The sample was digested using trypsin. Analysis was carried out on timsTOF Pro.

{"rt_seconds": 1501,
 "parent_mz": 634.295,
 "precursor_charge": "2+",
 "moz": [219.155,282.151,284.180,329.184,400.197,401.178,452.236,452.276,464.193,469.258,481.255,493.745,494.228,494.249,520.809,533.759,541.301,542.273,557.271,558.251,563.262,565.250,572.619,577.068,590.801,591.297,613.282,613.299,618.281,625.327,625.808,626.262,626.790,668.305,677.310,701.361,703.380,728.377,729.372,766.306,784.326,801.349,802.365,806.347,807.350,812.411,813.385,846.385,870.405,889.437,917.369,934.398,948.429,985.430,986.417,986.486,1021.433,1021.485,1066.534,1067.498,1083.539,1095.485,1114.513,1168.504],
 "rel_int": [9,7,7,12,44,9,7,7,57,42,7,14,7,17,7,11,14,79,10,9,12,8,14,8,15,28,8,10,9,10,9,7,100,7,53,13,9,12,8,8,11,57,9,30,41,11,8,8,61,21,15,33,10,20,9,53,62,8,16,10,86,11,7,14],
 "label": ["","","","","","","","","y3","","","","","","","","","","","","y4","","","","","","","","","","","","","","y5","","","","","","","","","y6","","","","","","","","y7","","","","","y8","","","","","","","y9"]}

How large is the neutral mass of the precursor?
Multiplying (m/z − 1.00728) by 2 gives a neutral mass of 1266.575 Da.

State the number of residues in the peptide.
10 residues.

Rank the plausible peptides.
VFSQENVC(+71.04)DR, 0.99